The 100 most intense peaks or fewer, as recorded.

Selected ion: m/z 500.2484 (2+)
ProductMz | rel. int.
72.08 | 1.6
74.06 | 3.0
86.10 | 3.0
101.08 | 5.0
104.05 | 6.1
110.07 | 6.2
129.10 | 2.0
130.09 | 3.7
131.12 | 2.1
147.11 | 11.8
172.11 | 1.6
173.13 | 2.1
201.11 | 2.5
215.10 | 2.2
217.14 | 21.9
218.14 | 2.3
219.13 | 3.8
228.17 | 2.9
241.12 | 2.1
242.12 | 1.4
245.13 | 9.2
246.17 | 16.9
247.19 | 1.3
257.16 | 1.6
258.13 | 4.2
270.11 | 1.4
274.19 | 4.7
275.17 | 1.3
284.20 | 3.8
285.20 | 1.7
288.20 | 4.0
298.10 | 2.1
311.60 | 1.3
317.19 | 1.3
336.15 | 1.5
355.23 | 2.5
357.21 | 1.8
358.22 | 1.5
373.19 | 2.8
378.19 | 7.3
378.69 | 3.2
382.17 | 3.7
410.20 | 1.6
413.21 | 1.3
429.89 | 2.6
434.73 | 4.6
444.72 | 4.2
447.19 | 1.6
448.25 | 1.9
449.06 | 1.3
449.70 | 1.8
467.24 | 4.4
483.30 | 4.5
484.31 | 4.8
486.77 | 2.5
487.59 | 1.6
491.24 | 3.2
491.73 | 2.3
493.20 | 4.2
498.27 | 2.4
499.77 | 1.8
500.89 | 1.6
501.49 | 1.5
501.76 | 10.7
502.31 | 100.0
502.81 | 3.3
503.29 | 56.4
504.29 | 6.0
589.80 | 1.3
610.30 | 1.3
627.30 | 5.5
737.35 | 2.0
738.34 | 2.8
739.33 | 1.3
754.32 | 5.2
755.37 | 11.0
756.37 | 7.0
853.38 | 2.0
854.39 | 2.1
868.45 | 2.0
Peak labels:
imm(V)	72.08
imm(L/I)	86.10
imm(M)	104.05
imm(H)	110.07
y1-H2O	129.10
a2	217.14
a2+i	218.14
y2-H2O	228.17
b2	245.13
b3	373.19
y6²⁺	378.19
y6²⁺+i	378.69
y7²⁺	434.73
parent-H2O²⁺	491.24
parent-NH3²⁺	491.73
y4	498.27
y5	627.30
y6-H2O	737.35
y6-NH3	738.34
b6	754.32
y6	755.37
y6+i	756.37
b7	853.38
b7+i	854.39
y7	868.45
Leading candidate: MIQEHDVK
Assignment confidence: 0.99
Modified residues: none | Chemical formula: C42H70N12O14S | Precursor error: -3.3 ppm | Explained intensity: 27% | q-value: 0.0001 | Protein match: Glutamine synthetase (glnA, G4T2S0) | Order not fixed by the main ion series: H5-D6

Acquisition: The sample was obtained from Methylotuvimicrobium alcaliphilum 20Z. Recorded for this sample: material: cells; medium: Pi medium with methane. Protein digestion was performed with trypsin. Analysis was carried out on 6550 iFunnel Q-TOF LC/MS.